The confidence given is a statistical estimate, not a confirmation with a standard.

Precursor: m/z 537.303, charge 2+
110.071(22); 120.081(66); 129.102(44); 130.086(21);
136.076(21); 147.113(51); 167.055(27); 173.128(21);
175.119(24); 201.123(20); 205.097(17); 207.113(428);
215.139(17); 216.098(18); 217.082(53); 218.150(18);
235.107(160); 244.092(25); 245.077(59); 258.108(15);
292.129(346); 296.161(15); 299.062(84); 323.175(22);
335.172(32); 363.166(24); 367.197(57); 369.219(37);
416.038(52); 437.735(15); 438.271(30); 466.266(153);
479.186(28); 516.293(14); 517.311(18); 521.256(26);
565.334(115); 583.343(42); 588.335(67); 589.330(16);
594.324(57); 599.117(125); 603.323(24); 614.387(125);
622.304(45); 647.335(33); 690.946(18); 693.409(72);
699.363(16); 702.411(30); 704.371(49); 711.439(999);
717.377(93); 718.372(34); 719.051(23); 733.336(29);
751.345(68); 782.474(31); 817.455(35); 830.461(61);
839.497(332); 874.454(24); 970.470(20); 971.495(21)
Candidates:
1. SFGAPPTAVVK - 0.99
Theoretical neutral mass: 1072.5917 Da | Share of listed intensity explained: 64% | Bond coverage: 5 of 10 | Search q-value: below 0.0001 | Measured neutral mass: 1072.591 Da | Order not shown by the fragments: S1-F2, P6-V10
Explained peaks:
imm F 120.081
y1-H2O 129.102
y1-NH3 130.086
y1 147.113
internal FG 205.097
a2 207.113
b2 235.107
b3 292.129
internal PPT 296.161
a4 335.172
b4 363.166
internal APPT 367.197
internal PPTAV 466.266
internal PPTAVV 565.334
y6 614.387
y7 711.439
y8 782.474
y9 839.497

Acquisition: Spermatostyles microdissected from seminal vesicles, sperm removed, solubilised in Laemmli buffer, separated by SDS-PAGE into 4 slices, in-gel trypsin digestion; nanoLC C18 90 min gradient on Orbitrap Fusion Lumos, data-dependent top-20 CID MS/MS. Sample details: organism: Cuerna striata; material: spermatostyles (pooled from several males); extract: SDS-PAGE gel slice, in-gel tryptic digest; fraction: gel slice 2. Protein digestion was performed with trypsin. Instrument = Orbitrap Fusion Lumos.